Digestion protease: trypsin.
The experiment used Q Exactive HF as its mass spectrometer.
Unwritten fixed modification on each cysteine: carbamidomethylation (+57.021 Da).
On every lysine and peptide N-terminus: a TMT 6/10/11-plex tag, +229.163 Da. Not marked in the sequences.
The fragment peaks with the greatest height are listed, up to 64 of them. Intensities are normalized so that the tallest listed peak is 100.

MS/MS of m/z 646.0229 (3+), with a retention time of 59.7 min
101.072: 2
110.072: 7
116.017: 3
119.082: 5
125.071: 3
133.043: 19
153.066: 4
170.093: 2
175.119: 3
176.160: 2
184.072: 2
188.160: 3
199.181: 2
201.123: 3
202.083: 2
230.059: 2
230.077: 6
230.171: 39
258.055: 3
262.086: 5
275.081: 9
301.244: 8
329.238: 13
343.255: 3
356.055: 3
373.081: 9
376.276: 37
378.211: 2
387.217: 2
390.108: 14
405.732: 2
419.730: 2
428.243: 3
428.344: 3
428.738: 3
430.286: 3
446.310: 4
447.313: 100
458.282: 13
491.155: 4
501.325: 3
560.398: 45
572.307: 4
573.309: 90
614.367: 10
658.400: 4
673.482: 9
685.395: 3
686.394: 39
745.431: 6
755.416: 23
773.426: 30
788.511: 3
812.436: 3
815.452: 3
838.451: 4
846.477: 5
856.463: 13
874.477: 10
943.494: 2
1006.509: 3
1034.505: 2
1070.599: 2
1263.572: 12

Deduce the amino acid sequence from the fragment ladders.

The precursor is at m/z 646.0229, its charge is 3+, and its neutral mass is 1935.047 Da.

From a start of water plus a proton (19.018), the y ions read from the C-terminal end:
y1 376.276: +357.258 = K(+229.16)
y2 447.313: +71.037 = A
y3 560.398: +113.085 = L/I
y4 673.482: +113.084 = L/I
y5 788.511: +115.029 = D
Final y -> MH+: 1147.54 = an unresolved gap

We read the b series from the N-terminus, starting from a proton (1.007):
b1 329.238: +328.231 = V with the terminal +229.16
b2 458.282: +129.044 = E
b3 573.309: +115.027 = D
b4 686.394: +113.085 = L/I
b5 773.426: +87.032 = S
b6 874.477: +101.051 = T
b7 1034.505: +160.028 = C(+57.02)
b9 1263.572: +229.067 = a gap that fits D + N (order open)

The complement of y 788.511 lies 114.05 from b 1034.505: N

VEDLSTCNDLIAK matches; calculated mass 1935.039 Da. The mass differences alone cannot distinguish L from I.

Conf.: firm, 99%
Fragment annotation:
133.043,imm(C(cam))
201.123,LS internal
202.083,ND-CO internal
230.077,ND internal
230.171,whole tag
262.086,TC internal
275.081,CN internal
301.244,a1+
329.238,b1+
376.276,y1+
390.108,CND internal
430.286,a2+
447.313,y2+
458.282,b2+
491.155,TCND internal
560.398,y3+
573.309,b3+
658.400,a4+
673.482,y4+
686.394,b4+
745.431,a5+
755.416,b5-H2O+
773.426,b5+
788.511,y5+
846.477,a6+
856.463,b6-H2O+
874.477,b6+
1006.509,a7+
1034.505,b7+
1263.572,b9+